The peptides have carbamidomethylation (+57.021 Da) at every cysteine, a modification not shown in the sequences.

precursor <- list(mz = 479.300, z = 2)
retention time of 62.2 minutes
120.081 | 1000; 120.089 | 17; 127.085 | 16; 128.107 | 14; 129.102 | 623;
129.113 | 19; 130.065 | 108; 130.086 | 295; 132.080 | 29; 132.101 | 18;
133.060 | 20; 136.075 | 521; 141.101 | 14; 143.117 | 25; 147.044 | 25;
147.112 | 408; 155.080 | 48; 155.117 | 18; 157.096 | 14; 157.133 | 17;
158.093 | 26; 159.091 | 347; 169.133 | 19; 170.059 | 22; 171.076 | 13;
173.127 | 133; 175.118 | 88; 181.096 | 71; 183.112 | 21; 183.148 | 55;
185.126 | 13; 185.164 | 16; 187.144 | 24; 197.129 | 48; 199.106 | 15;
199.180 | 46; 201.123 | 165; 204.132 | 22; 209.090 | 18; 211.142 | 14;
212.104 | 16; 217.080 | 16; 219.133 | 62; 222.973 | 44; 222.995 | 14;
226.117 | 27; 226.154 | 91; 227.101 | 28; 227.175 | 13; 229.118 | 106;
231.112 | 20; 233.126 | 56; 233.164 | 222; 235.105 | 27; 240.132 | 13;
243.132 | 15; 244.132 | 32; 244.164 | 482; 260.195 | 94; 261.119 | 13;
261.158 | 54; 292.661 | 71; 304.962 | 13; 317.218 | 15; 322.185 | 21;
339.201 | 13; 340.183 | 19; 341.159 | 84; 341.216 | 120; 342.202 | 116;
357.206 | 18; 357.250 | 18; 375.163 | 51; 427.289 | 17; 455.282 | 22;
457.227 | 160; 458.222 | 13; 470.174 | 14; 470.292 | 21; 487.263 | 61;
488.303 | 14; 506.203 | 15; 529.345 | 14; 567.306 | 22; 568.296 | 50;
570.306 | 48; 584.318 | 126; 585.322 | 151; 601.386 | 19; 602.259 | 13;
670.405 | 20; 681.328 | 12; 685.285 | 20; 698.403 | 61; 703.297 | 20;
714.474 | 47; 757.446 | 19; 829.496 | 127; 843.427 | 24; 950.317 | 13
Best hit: KDLLDIIK
Conf.: 50%
Not ruled out: KDLLDLIK 50%
Leucine and isoleucine cannot be told apart here.
Peak annotations, assuming the first:
147.11  y1
260.20  y2
488.30  y4
601.39  y5
714.47  y6
829.50  y7
244.13  b2
357.21  b3
470.29  b4
585.32  b5
698.40  b6
129.10  y1-H2O
130.09  y1-NH3
226.12  b2-H2O
227.10  b2-NH3
339.20  b3-H2O
340.18  b3-NH3
567.31  b5-H2O
568.30  b5-NH3
670.41  a6

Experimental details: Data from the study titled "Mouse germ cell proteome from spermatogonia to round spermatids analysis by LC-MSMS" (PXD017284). The analysed material came from Mus musculus. Proteomic profiling of mouse male germ cells isolated at nine sub-stages of spermatogenesis, from spermatogonia through meiosis to round spermatids. Each sample's peptides were split into five high-pH fractions and each fraction was analysed three times. Conditions of this sample: material: male germ cells; fraction: fraction 3. The protease used was trypsin. Instrument = Q Exactive HF; fragmentation = HCD.